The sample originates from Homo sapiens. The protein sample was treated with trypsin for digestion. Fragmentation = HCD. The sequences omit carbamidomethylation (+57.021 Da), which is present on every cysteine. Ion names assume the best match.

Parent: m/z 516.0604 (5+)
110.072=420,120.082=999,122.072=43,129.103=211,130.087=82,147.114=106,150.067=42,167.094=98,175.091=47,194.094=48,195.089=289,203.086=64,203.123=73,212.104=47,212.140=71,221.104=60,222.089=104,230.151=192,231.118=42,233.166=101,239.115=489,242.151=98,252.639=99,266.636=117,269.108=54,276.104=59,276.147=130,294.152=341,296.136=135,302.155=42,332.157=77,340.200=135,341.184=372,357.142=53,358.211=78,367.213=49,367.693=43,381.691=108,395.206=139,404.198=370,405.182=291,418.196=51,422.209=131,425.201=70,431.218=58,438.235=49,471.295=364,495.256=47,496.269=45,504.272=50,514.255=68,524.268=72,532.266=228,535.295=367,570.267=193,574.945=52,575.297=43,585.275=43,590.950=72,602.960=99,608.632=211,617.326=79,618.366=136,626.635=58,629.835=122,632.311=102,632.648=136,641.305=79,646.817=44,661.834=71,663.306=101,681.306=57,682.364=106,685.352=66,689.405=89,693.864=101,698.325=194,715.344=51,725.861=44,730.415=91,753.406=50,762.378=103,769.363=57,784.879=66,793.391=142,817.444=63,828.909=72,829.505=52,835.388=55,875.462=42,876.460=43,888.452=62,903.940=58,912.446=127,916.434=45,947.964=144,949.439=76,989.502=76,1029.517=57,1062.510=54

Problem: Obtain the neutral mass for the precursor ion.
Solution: The value is 2575.266 Da, the product of (m/z − 1.00728) and 5.

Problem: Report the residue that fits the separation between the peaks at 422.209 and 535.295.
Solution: Taking the difference yields 113.086, in agreement with leucine or isoleucine (L/I), residue mass 113.084.

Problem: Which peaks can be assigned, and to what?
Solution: 147.114 y1, 294.152 y2, 422.209 y3, 535.295 y4, 682.364 y5, 753.406 y6, 661.834 y12^2, 725.861 y13^2, 239.115 b2, 296.136 b3, 395.206 b4, 532.266 b5, 266.636 b5^2, 663.306 b6, 332.157 b6^2, 762.378 b7, 381.691 b7^2, 875.462 b8, 438.235 b8^2, 989.502 b9, 495.256 b9^2, 912.446 b17^2, 608.632 b17^3, 947.964 b18^2, 632.311 b18^3, 129.103 y1-H2O, 130.087 y1-NH3, 230.151 y2-CH4SO, 358.211 y3-CH4SO, 404.198 y3-H2O, 405.182 y3-NH3, 471.295 y4-CH4SO, 618.366 y5-CH4SO, 689.405 y6-CH4SO, 629.835 y12-CH4SO^2, 693.864 y13-CH4SO^2, 221.104 b2-H2O, 514.255 b5-H2O, 903.940 b17-NH3^2, 367.213 a4, 504.272 a5, 167.094 int(HG-CO), 195.089 int(HG), 203.123 int(MV-CO), 231.118 int(MV), 242.151 int(IQ), 269.108 int(HM), 276.104 int(QM(+15.99)), 357.142 int(PSGD), 425.201 int(GVHM), 431.218 int(HGVH), 110.072 imm. H, 120.082 imm. F, 632.648 b18^3 isotope, 876.460 b8 isotope

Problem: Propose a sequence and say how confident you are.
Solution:
#1 THGVHMVLNHQGRPSGDAFIQM(+15.99)K - almost certain

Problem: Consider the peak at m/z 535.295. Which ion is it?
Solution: The peak at m/z 535.295 is y4: the last 4 residues (IQMK), charge 1+.

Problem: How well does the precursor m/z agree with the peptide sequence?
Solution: The mass error is +4.6 ppm, as the calculated m/z is 516.0580.

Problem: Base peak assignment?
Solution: Ion: imm. F. m/z: 120.082. Corresponds to the immonium ion of phenylalanine.

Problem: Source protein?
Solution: Epithelial splicing regulatory protein 1 (ESRP1, Q6NXG1), residues 474 to 496.